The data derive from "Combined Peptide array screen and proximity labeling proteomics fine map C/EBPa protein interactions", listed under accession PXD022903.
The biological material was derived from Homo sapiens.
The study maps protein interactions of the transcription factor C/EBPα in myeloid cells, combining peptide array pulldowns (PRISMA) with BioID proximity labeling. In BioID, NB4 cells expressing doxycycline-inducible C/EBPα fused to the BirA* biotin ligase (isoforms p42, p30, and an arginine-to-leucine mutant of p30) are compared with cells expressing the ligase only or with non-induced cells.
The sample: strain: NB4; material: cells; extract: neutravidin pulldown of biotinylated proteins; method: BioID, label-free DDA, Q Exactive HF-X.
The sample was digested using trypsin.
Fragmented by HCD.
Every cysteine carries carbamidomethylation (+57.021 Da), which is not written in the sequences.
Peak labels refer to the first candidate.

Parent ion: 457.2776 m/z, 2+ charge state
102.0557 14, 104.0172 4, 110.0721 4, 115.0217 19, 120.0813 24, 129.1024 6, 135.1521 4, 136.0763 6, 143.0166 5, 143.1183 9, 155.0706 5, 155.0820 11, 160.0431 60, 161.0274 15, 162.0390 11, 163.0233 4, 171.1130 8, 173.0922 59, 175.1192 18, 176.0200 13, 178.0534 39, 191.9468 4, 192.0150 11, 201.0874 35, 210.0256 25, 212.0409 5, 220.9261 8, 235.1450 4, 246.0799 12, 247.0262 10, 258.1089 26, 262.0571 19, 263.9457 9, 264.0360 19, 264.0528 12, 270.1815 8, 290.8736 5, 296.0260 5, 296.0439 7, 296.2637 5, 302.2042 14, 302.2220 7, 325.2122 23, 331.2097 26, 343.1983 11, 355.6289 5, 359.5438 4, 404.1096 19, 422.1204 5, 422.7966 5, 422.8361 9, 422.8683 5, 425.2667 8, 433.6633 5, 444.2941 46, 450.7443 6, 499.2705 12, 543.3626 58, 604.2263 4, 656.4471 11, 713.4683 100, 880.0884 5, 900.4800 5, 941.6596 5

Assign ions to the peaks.
y1 175.1192, y3 331.2097, y4 444.2941, y5 543.3626, y6 656.4471, y7 713.4683, b2 201.0874, b3 258.1089, a2 173.0922, int. GLV 270.1815, immonium E 102.0557

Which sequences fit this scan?
AEGLVIGVR
Confidence: 99%
Not ruled out: none

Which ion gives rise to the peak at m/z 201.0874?
The ion b2 accounts for m/z 201.0874: the first 2 residues (AE), charge 1+.